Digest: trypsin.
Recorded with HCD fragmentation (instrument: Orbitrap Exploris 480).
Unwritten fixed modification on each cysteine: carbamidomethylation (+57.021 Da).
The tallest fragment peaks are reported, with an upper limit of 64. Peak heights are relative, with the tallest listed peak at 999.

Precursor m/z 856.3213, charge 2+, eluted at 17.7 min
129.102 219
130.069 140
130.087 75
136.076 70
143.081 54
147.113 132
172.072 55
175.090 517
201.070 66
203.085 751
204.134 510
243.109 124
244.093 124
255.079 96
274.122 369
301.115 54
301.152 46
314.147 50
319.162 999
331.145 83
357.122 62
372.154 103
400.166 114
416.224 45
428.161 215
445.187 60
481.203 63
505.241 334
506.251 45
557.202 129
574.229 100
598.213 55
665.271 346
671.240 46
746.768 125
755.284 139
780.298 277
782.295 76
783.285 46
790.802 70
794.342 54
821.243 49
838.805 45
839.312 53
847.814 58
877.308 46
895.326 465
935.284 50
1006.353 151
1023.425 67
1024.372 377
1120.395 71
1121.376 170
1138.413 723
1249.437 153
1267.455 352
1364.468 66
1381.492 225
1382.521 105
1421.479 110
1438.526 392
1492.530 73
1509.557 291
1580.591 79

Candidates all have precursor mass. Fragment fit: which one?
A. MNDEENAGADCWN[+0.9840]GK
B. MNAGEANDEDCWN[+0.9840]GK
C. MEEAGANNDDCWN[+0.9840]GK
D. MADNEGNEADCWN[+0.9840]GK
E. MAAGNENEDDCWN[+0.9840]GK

E; MAAGNENEDDCWN[+0.9840]GK.

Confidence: 0.99
Identified fragments:
y(1): 147.11
y(2): 204.13
y(3): 319.16
y(4): 505.24
y(5): 665.27
y(6): 780.30
y(7): 895.33
y(8): 1024.37
y(9): 1138.41
y(10): 1267.46
y(11): 1381.49
y(12): 1438.53
y(13): 1509.56
y(13)^2: 755.28
y(14): 1580.59
y(14)^2: 790.80
b(2): 203.09
b(3): 274.12
b(4): 331.15
b(5): 445.19
b(6): 574.23
y(1)-H2O: 129.10
y(1)-NH3: 130.09
y(3)-H2O: 301.15
y(7)-H2O: 877.31
y(8)-H2O: 1006.35
y(9)-H2O: 1120.40
y(9)-NH3: 1121.38
y(10)-H2O: 1249.44
y(11)-NH3: 1364.47
y(13)-NH3: 1492.53
y(13)-NH3^2: 746.77
y(14)-NH3^2: 782.30
b(5)-NH3: 428.16
b(6)-NH3: 557.20
b(7)-NH3: 671.24
a(2): 175.09
parent-NH3^2: 847.81
int. AA: 143.08
int. GN: 172.07
int. AGN: 243.11
int. NE: 244.09
int. GNE: 301.12
int. AAGN: 314.15
int. AGNE: 372.15